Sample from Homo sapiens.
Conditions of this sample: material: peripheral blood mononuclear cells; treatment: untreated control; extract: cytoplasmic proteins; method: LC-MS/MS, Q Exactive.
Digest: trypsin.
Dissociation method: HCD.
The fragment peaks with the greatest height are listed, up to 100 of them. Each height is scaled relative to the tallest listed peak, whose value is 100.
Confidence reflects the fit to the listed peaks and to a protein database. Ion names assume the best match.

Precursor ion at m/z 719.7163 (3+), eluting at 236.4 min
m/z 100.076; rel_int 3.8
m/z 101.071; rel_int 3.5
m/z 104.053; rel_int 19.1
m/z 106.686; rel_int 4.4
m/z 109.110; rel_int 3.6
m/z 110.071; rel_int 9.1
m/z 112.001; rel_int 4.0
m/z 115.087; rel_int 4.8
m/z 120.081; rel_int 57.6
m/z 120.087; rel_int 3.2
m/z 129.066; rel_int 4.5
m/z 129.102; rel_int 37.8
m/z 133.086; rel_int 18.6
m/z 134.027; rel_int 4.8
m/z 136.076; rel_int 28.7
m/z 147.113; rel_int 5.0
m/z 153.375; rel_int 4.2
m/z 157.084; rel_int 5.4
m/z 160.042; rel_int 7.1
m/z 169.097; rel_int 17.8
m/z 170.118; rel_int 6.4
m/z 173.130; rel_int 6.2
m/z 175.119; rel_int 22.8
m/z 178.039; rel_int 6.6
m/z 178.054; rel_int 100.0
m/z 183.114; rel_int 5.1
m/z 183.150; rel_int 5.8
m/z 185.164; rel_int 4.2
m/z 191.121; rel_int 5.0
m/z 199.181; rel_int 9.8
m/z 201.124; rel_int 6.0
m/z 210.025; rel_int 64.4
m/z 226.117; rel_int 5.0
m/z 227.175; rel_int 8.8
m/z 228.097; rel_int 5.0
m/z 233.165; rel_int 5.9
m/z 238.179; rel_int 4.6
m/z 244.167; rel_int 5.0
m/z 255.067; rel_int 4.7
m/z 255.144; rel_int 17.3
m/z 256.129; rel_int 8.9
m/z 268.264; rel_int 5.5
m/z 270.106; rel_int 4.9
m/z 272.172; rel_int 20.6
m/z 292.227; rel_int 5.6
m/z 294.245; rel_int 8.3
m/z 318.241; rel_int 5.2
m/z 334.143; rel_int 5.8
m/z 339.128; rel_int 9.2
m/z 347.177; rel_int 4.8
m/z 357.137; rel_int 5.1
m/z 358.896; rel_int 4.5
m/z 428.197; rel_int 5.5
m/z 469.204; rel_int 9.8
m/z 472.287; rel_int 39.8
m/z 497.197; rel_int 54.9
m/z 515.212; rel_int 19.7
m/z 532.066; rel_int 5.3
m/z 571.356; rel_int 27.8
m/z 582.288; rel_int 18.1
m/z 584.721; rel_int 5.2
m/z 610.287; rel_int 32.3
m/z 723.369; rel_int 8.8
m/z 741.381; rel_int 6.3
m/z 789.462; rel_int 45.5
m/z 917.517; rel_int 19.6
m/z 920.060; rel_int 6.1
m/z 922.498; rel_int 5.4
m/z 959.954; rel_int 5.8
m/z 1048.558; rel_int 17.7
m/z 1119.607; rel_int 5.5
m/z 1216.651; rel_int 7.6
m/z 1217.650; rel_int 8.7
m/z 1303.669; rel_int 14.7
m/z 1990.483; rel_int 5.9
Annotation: 101.07 is Q immonium | 104.05 is M immonium | 120.08 is F immonium | 169.10 is int PA | 173.13 is int LS-CO | 175.12 is y1 | 183.11 is int LS-H2O | 199.18 is int II-CO | 201.12 is int LS | 227.18 is int II | 255.14 is y2-NH3 | 256.13 is int SPA | 270.11 is b3 | 272.17 is y2 | 339.13 is b4-H2O | 357.14 is b4 | 428.20 is int PAMQ | 472.29 is y4 | 497.20 is b6-H2O | 515.21 is b6 | 571.36 is y5 | 610.29 is b7-H2O | 723.37 is b8-H2O | 741.38 is b8 | 789.46 is y7 | 917.52 is y8 | 1048.56 is y9 | 1119.61 is y10 | 1216.65 is y11 | 1217.65 is y11 isotope | 1303.67 is y12
Possible peptides:
- (pyro)-QASSGTIILSPAMQAFVSLPR [99%]
Matched intensity: 53% | Cleavages seen: 14 of 20 | From protein: Nck-associated protein 1-like (NCKAP1L, P55160) | Position in protein: 800-820 | Neutral mass: 2156.127 Da | Stretches of unproven order: Q1-S3, G5-T6, A15-F16, S18-L19